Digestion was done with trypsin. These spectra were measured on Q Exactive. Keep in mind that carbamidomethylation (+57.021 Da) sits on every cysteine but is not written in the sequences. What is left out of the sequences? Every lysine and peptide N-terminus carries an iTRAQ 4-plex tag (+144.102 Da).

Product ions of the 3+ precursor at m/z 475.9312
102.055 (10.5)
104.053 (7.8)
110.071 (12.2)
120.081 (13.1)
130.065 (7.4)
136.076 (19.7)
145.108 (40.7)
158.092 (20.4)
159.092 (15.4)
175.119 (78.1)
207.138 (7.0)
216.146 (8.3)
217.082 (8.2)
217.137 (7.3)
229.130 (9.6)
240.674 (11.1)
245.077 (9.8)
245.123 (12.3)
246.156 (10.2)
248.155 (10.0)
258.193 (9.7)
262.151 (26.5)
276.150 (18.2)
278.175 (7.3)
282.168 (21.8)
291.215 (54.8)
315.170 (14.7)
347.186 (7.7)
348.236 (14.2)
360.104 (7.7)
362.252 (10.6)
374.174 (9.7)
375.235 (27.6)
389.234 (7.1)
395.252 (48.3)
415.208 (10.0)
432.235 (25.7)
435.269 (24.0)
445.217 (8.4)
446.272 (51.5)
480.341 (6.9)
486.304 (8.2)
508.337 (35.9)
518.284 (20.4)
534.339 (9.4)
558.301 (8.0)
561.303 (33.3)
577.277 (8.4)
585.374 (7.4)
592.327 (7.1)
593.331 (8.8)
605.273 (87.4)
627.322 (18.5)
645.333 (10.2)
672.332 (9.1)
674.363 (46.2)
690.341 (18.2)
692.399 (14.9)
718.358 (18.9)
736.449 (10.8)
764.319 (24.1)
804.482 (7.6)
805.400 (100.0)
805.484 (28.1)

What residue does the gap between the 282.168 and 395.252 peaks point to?
A difference of 113.084 is observed; it matches leucine or isoleucine (L/I), residue mass 113.084.

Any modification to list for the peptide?
Negative.

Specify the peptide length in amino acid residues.
Residues: 11.

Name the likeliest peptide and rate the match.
{"HLLLDEDALSR": 0.99}

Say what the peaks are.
{"imm(E)": 102.055, "imm(H)": 110.071, "cleaved tag": 145.108, "y1-NH3": 158.092, "y1": 175.119, "y2-NH3": 245.123, "y2": 262.151, "b1": 282.168, "internal DED": 360.104, "y3": 375.235, "b2": 395.252, "y4": 446.272, "a3": 480.341, "b3": 508.337, "y5": 561.303, "y6-H2O": 672.332, "y6": 690.341, "b5": 736.449}

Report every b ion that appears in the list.
b1, b2, b3 and b5.

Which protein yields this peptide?
Peroxisomal ATPase PEX6 (Pex6, Q99LC9), residues 554 to 564.

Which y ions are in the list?
y1, y2, y3, y4, y5 and y6.

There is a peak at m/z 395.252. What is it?
Ion: b2. m/z: 395.252. Corresponds to the first 2 residues (HL), charge 1+.